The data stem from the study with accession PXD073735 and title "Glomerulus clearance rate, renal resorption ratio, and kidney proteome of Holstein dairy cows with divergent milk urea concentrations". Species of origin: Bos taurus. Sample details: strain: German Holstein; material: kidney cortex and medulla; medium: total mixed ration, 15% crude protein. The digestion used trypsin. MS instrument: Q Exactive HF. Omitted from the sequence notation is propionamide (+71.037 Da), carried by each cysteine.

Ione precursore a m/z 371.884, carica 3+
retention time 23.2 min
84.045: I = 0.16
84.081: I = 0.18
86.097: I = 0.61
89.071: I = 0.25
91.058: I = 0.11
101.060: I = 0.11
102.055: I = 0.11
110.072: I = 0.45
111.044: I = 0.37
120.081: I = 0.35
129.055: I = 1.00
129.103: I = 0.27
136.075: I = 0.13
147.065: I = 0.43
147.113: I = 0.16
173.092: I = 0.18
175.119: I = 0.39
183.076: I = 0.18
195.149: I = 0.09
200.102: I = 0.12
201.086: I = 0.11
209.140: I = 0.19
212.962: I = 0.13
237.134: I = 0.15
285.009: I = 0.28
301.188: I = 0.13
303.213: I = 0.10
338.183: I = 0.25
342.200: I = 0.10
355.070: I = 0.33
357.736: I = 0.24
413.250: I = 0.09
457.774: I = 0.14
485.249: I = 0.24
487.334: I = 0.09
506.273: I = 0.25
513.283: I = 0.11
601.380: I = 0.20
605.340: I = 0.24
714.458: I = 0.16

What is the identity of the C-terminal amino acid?
R, that is, arginine.

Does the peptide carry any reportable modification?
No, none to report.

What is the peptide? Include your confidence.
AQAELNALKR (confidence 0.99)

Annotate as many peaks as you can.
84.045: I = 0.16 imm(E-H2O)
84.081: I = 0.18 imm(K-NH3)
86.097: I = 0.61 imm(L/I)
89.071: I = 0.25 none
91.058: I = 0.11 none
101.060: I = 0.11 none
102.055: I = 0.11 imm(E)
110.072: I = 0.45 none
111.044: I = 0.37 none
120.081: I = 0.35 none
129.055: I = 1.00 none
129.103: I = 0.27 none
136.075: I = 0.13 none
147.065: I = 0.43 none
147.113: I = 0.16 none
173.092: I = 0.18 none
175.119: I = 0.39 y1
183.076: I = 0.18 b2-NH3
195.149: I = 0.09 none
200.102: I = 0.12 b2
201.086: I = 0.11 none
209.140: I = 0.19 none
212.962: I = 0.13 none
237.134: I = 0.15 none
285.009: I = 0.28 none
301.188: I = 0.13 y5^2
303.213: I = 0.10 y2
338.183: I = 0.25 none
342.200: I = 0.10 none
355.070: I = 0.33 none
357.736: I = 0.24 y6^2
413.250: I = 0.09 y7-H2O^2
457.774: I = 0.14 y8^2
485.249: I = 0.24 none
487.334: I = 0.09 y4
506.273: I = 0.25 none
513.283: I = 0.11 y9-NH3^2
601.380: I = 0.20 y5
605.340: I = 0.24 none
714.458: I = 0.16 y6

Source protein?
Tumor susceptibility 101 (TSG101, A0AAA9SNC1), residues 250 to 259.